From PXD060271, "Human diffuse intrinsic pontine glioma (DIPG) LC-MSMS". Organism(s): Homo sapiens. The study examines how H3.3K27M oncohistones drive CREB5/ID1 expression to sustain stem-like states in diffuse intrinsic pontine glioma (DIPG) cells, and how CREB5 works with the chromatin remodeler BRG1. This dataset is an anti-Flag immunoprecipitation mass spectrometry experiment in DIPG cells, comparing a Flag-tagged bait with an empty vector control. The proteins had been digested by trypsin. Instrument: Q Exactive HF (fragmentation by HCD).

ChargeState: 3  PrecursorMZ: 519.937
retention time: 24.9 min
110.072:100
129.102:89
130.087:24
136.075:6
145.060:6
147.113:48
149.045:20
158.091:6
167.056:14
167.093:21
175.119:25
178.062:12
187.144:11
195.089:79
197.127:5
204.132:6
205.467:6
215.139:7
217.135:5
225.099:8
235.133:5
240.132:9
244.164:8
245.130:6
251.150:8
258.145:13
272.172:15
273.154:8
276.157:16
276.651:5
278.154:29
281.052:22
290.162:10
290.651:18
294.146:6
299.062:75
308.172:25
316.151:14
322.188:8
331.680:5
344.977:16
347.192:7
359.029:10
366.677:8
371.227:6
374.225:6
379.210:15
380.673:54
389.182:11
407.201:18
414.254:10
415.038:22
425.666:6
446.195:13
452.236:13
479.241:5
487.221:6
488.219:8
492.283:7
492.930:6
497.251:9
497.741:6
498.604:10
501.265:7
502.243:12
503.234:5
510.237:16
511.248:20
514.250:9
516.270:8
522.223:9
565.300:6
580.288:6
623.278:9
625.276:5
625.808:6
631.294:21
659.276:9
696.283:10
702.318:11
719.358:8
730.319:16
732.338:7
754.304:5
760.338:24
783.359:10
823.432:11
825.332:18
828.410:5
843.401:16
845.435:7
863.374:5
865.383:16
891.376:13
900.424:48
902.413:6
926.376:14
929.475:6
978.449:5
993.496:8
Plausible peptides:
- GHIKEPLGTHGHM(+15.99)K (99%)
Intensity explained: 32%; Cleavages seen: 8 of 13; Protein match: Pre-rRNA-processing protein TSR1 homolog (TSR1, Q2NL82); Taxon: Homo sapiens; Residues the ladder does not order: G1-H2, K4-E5, G8-T9, H10-H12
Matched peaks: y1 = 147.113 | y2 = 294.146 | y5 = 625.276 | y7 = 783.359 | y9 = 993.496 | y9++ = 497.251 | y11++ = 625.808 | b2 = 195.089 | b3 = 308.172 | b5 = 565.300 | b6++ = 331.680 | y1-H2O = 129.102 | y1-NH3 = 130.087 | y7-CH4SO = 719.358 | b3-H2O = 290.162 | a2 = 167.093 | parent-CH4SO+++ = 498.604 | int IKE = 371.227 | H immonium = 110.072